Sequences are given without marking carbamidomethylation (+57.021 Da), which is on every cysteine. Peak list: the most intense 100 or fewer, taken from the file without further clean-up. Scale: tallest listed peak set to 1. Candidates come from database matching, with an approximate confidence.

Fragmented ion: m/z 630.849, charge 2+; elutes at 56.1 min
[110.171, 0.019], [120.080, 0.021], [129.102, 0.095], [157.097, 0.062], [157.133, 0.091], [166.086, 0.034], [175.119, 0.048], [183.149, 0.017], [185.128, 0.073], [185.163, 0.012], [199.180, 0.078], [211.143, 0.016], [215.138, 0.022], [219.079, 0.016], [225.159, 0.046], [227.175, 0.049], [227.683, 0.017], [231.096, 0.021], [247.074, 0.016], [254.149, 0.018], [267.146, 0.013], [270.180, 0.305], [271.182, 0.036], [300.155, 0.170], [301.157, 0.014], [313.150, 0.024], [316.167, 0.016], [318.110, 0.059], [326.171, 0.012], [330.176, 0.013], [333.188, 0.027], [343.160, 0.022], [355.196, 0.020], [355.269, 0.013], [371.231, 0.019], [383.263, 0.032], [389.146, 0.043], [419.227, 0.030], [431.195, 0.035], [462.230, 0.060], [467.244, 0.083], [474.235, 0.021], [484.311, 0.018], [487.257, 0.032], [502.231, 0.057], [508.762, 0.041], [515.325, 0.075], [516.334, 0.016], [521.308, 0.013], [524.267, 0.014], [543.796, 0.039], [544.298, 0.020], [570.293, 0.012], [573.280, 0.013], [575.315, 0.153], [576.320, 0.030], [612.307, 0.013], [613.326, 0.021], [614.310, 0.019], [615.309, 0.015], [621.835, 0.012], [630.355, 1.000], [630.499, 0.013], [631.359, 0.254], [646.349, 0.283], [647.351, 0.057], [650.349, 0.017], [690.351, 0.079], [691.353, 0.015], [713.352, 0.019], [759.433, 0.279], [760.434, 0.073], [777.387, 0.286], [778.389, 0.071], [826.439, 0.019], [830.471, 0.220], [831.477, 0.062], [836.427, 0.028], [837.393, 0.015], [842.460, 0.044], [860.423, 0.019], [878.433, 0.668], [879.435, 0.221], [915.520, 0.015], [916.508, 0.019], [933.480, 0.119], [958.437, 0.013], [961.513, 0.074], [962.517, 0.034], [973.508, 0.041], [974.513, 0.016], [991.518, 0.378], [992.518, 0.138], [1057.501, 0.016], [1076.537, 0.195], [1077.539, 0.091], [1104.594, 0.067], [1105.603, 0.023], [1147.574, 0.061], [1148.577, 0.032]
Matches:
#1 GVILTSDRPGVF, probability 99%
Formula: C57H93N15O17 | Protein's organism: Homo sapiens | Measured neutral mass: 1259.683 Da | Cleavage: one end was not made by the enzyme | Order not fixed by the main ion series: G1-V2, D7-R8, P9-V11
Fragment assignments: 120.080: F immonium | 129.102: a2 | 157.097: b2 | 166.086: y1 | 199.180: int(IL-28) | 215.138: int(LT) | 227.175: int(IL) | 254.149: int(PGV) | 270.180: b3 | 271.182: b3 isotope | 355.269: a4 | 383.263: b4 | 419.227: y4 | 484.311: b5 | 487.257: y9-18^2+ | 543.796: y10-18^2+ | 544.298: y10-18^2+ isotope | 690.351: y6 | 691.353: y6 isotope | 777.387: y7 | 778.389: y7 isotope | 860.423: y8-18 | 878.433: y8 | 879.435: y8 isotope | 973.508: y9-18 | 974.513: y9-18 isotope | 991.518: y9 | 992.518: y9 isotope | 1104.594: y10 | 1105.603: y10 isotope

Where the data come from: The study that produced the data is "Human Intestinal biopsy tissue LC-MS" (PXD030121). Sample origin: Homo sapiens. The sample: material: colon biopsy tissue; clinical group: severe ulcerative colitis; treatment: none (no infliximab history). The proteins underwent trypsin digestion. Tandem mass spectra were obtained on Orbitrap Exploris 480 by means of HCD fragmentation.